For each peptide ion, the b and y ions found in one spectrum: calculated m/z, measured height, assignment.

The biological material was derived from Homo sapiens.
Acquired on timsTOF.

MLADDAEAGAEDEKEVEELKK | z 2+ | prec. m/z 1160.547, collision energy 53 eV
1002.583 (I=431) y8
817.340 (I=589) b8
745.445 (I=536) y6
646.377 (I=442) y5
546.223 (I=862) b5
431.196 (I=999) b4
388.292 (I=757) y3
275.208 (I=789) y2

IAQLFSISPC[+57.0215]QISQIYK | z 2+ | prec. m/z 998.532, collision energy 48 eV
1683.877 (I=364) y14
1573.804 (I=195) b14
1570.793 (I=212) y13
1423.725 (I=434) y12
1336.693 (I=375) y11
1223.609 (I=472) y10
1136.577 (I=662) y9
1039.524 (I=54) y8
879.493 (I=418) y7
860.488 (I=179) b8
773.456 (I=402) b7
751.435 (I=375) y6
660.372 (I=320) b6
638.351 (I=972) y5
573.340 (I=999) b5
551.319 (I=310) y4
426.271 (I=977) b4
423.260 (I=288) y3
313.187 (I=782) b3
310.176 (I=310) y2

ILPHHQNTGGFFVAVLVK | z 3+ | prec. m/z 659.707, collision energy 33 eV
1251.710 (I=425) y12
1137.667 (I=134) y11
1055.538 (I=138) b10
1036.619 (I=150) y10
979.598 (I=385) y9
932.515 (I=488) y17(2+)
922.576 (I=197) y8
875.973 (I=999) y16(2+)
840.448 (I=114) b7
827.447 (I=665) y15(2+)
809.928 (I=326) b15(2+)
775.508 (I=244) y7
760.394 (I=433) b14(2+)
758.917 (I=177) y14(2+)
726.405 (I=161) b6
724.875 (I=256) b13(2+)
690.388 (I=275) y13(2+)
628.439 (I=205) y6
601.807 (I=421) b11(2+)
598.346 (I=134) b5
529.371 (I=389) y5
528.273 (I=303) b10(2+)
461.287 (I=181) b4
458.334 (I=185) y4
359.265 (I=291) y3
246.181 (I=787) y2
227.175 (I=263) b2

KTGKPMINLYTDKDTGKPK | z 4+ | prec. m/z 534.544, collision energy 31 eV
1152.589 (I=226) y10
989.526 (I=345) y9
888.479 (I=315) y8
870.487 (I=244) b8
860.951 (I=422) y15(2+)
812.424 (I=363) y14(2+)
773.452 (I=149) y7
756.444 (I=529) b7
746.904 (I=494) y13(2+)
681.858 (I=452) b12(2+)
645.357 (I=708) y6
643.360 (I=285) b6
633.340 (I=559) y11(2+)
624.344 (I=375) b11(2+)
576.798 (I=999) y10(2+)
530.330 (I=547) y5
495.267 (I=404) y9(2+)
492.289 (I=208) b9(2+)
435.747 (I=476) b8(2+)
429.282 (I=149) y4
244.166 (I=934) y2